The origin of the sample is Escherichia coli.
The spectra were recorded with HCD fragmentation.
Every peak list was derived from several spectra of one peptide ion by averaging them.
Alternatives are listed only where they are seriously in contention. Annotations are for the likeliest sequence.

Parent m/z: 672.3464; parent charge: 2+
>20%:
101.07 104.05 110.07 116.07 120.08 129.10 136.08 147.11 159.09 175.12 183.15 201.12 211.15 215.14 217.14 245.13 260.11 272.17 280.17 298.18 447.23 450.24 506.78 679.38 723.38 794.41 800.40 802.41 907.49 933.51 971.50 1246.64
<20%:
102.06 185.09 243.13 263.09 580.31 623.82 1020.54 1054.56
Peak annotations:
| m/z | ion |
|---|---|
| 175.12 | y1 |
| 272.17 | y2 |
| 723.38 | y5 |
| 933.51 | y7 |
| 1020.54 | y8 |
| 1246.64 | y10 |
| 623.82 | y10^2 |
| 101.07 | imm(Q) |
| 102.06 | imm(E) |
| 110.07 | imm(H) |
| 159.09 | imm(W) |
Best candidate: PPESPLWQHPR
Match confidence: fairly confident
Other contenders: none
Monoisotopic mass: 1342.6782 Da; Bonds covered: 6 of 10; Source protein: Glyoxylate/hydroxypyruvate reductase A (ghrA, P75913); Protein positions: 259-269; Protein's organism: Escherichia coli; Stretches of unproven order: P2-E3, P5-L6, W7-H9
Apparently also in the isolation window: TSTFLDVYIER [z=2] - y4 580.31, y5 679.38, y6 794.41, y7 907.49, y8 1054.56